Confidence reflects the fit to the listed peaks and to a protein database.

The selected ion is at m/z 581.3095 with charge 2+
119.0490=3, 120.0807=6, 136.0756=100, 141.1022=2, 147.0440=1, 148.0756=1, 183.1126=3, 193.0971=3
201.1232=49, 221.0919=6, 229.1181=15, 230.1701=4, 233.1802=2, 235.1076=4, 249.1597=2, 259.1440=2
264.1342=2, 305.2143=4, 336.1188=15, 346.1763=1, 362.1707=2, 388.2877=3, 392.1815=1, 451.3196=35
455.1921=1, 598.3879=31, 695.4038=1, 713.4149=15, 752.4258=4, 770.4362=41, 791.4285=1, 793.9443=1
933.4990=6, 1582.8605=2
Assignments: y1 +K(+304.21) = 451.3196, y2 +F = 598.3879, y3 +D = 713.4149, y4 +G = 770.4362, y5 +Y = 933.4990, b2 +DL = 229.1181, b3 +Y = 392.1815, y3-H2O = 695.4038, y4-H2O = 752.4258, a2 = 201.1232, int. YG-CO = 193.0971, int. YG = 221.0919, int. YGD = 336.1188, immonium F = 120.0807, immonium Y = 136.0756, cleaved tag = 305.2143
Match: DLYGDFK(+304.21) - 99%
Theoretical neutral mass: 1160.6038 Da
Precursor error: +0.5 ppm
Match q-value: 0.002
From protein: Neuronal membrane glycoprotein M6-a (Gpm6a, Q812E9)
Observed mass: 1160.604 Da

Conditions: The sample is from Rattus norvegicus. Sample conditions: material: hippocampus; time: young adult (8 weeks old at start); tmt mix: ethanol gavage and water gavage rats; fraction: 15. Protease used: trypsin. Spectra from Q Exactive HF.